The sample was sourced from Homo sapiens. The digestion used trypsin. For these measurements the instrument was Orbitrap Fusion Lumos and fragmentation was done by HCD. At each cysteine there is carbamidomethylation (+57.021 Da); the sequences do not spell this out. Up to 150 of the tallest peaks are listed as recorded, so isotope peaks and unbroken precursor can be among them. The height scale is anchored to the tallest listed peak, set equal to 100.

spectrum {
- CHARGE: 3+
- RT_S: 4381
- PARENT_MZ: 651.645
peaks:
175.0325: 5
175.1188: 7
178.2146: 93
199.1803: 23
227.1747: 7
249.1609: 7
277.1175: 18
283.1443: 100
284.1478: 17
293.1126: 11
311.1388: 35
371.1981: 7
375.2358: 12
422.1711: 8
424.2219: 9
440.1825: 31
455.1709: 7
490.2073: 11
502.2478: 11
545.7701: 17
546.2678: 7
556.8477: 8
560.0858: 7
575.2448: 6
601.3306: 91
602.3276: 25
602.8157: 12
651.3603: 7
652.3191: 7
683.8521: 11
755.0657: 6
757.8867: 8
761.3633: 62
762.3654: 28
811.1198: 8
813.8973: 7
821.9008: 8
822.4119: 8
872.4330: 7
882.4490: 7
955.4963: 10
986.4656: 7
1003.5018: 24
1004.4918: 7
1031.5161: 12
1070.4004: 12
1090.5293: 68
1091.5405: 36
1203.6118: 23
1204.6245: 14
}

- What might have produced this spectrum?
  #1 FYEFYLSK[GG]CPESLR, probability 99%

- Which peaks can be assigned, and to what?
  - 175.12: y1
- 375.24: y3
- 601.33: y5
- 761.36: y6
- 1003.50: y7
- 1090.53: y8
- 545.77: y8^2
- 1203.61: y9
- 821.90: y12^2
- 311.14: b2
- 440.18: b3
- 986.47: y7-NH3
- 422.17: b3-H2O
- 283.14: a2
- 277.12: internal EF
- 293.11: internal YE
- 424.22: internal FYL
- 490.21: internal SK[GG]C
- 284.15: a2 13C
- 546.27: y8^2 13C
- 762.37: y6 13C
- 1091.54: y8 13C
- 1204.62: y9 13C

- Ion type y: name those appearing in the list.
  y1, y3, y5, y6, y7, y8, y9 and y12.

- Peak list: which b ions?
  b2 and b3.

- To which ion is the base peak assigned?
  At m/z 283.1443 the ion is a2, which denotes the first 2 residues (FY), charge 1+, minus CO.